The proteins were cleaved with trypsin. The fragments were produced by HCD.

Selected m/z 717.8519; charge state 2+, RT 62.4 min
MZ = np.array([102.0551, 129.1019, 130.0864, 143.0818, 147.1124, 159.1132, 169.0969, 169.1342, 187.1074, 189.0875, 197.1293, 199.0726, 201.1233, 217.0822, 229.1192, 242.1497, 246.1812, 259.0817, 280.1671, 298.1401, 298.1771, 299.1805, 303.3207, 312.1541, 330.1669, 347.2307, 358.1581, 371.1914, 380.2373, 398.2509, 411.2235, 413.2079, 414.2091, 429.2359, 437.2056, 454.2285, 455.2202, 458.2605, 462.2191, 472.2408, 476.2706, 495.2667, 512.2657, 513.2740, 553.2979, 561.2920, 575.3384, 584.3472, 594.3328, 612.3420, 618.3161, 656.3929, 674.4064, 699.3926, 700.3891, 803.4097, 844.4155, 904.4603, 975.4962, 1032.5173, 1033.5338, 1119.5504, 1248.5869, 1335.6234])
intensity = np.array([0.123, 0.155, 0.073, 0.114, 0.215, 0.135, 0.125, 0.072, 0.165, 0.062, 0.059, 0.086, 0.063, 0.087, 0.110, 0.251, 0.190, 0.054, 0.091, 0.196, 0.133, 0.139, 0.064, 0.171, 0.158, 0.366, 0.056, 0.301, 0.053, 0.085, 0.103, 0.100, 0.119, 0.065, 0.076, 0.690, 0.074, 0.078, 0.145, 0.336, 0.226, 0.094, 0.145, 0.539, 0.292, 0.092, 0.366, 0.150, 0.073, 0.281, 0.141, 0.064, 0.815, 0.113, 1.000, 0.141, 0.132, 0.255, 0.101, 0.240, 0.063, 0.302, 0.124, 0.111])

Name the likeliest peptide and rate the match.
VSESGATELVDAEK 0.99

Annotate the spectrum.
147.1124 (y1), 462.2191 (y4), 561.2920 (y5), 803.4097 (y7), 904.4603 (y8), 975.4962 (y9), 1032.5173 (y10), 1119.5504 (y11), 1248.5869 (y12), 1335.6234 (y13), 187.1074 (b2), 129.1019 (y1-H2O), 130.0864 (y1-NH3), 330.1669 (y3-NH3), 169.0969 (b2-H2O), 298.1401 (b3-H2O), 159.1132 (a2), 102.0551 (imm(E))

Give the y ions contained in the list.
y1, y4, y5, y7, y8, y9, y10, y11, y12 and y13.

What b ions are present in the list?
b2.

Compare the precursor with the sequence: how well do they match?
Since the calculated m/z is 717.8516, the error works out to +0.5 ppm.

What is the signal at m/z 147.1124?
The ion y1 gives the peak at m/z 147.1124; it corresponds to the last residue (K), charge 1+.